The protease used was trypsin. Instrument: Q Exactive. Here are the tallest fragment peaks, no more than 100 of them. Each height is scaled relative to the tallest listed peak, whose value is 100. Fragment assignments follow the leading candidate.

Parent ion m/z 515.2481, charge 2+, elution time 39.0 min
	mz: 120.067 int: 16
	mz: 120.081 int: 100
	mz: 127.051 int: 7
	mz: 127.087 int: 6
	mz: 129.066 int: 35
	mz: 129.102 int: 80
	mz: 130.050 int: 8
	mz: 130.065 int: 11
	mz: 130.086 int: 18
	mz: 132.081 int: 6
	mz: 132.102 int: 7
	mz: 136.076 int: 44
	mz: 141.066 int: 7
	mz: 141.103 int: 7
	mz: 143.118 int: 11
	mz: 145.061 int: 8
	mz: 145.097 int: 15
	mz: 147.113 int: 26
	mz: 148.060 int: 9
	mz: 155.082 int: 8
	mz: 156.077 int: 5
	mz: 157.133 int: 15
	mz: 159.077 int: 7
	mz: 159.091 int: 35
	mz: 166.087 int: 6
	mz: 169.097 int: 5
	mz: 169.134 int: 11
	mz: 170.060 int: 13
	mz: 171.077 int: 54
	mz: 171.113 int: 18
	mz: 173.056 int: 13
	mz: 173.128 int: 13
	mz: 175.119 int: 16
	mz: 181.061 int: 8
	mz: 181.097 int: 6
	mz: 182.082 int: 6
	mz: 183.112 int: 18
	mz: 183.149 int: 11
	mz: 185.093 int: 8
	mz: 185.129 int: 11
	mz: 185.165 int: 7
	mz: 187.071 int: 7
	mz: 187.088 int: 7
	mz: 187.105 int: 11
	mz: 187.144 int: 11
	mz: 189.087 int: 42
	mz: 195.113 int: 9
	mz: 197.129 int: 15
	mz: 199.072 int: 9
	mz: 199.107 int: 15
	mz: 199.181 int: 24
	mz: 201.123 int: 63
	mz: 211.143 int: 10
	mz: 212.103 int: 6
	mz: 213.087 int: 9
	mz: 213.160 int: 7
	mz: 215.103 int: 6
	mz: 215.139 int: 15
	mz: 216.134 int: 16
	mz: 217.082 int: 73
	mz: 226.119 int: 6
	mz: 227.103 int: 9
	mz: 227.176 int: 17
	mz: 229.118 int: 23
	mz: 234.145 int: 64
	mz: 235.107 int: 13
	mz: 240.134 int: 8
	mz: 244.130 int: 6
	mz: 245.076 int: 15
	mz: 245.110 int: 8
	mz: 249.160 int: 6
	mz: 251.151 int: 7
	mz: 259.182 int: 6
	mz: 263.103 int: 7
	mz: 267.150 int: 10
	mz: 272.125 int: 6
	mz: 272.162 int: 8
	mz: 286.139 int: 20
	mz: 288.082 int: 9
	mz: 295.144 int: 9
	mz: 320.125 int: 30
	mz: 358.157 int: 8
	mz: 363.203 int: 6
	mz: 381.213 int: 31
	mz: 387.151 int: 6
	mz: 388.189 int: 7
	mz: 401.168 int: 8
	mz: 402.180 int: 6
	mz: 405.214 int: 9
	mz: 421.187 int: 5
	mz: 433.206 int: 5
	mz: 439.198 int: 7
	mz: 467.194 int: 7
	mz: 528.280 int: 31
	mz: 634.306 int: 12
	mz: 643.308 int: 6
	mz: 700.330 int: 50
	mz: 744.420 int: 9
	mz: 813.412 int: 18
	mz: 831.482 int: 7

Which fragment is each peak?
| m/z | ion |
|---|---|
| 120.081 | Imm-F |
| 129.102 | y1-H2O |
| 130.086 | y1-NH3 |
| 147.113 | y1 |
| 189.087 | a2 |
| 199.072 | b2-H2O |
| 216.134 | y2-H2O |
| 217.082 | b2 |
| 234.145 | y2 |
| 286.139 | int(DIG) |
| 320.125 | int(GDF) |
| 363.203 | y3-H2O |
| 381.213 | y3 |
| 401.168 | int(DIGD) |
| 433.206 | int(IGDF) |
| 467.194 | int(GDFF) |
| 528.280 | y4 |
| 643.308 | y5 |
| 700.330 | y6 |
| 813.412 | y7 |

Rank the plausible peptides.
TDIGDFFSK (confidence 0.99)

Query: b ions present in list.
b2.

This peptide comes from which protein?
Alanine--tRNA ligase (ALA1, A0A177DPC1, Alternaria alternata), residues 349 to 357.